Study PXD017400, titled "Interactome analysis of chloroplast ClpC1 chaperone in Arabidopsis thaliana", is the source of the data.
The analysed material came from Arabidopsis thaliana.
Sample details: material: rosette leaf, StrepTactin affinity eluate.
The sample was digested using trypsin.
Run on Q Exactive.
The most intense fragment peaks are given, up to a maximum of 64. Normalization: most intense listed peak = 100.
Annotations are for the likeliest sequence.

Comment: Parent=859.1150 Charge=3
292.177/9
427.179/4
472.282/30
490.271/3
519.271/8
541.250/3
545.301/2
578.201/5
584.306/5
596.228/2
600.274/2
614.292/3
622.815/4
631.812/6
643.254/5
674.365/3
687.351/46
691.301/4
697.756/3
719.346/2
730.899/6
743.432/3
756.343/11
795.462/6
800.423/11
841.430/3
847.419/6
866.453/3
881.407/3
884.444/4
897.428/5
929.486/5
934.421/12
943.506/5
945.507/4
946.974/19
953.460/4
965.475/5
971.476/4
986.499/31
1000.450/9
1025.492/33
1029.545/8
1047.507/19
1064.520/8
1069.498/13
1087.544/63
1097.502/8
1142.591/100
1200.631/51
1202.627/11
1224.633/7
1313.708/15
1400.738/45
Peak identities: 1142.591: y21²⁺, 1087.544: y10, 1200.631: y11, 687.351: y6, 1400.738: y13, 986.499: y9, 1047.507: b9, 1313.708: y12, 934.421: b8, 800.423: y7, 1029.545: y19²⁺, 631.812: b11²⁺, 929.486: y8, 643.254: internal PEEASE, 622.815: b11-H2O²⁺
Candidate sequences:
1. KYPEEASELKSIITGELPAGWEK [99%]
Modifications: none | Theoretical neutral mass: 2574.3217 Da | Precursor error: +0.6 ppm | Bond coverage: 12 of 22 | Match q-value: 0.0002 | Precursor neutral mass: 2574.323 Da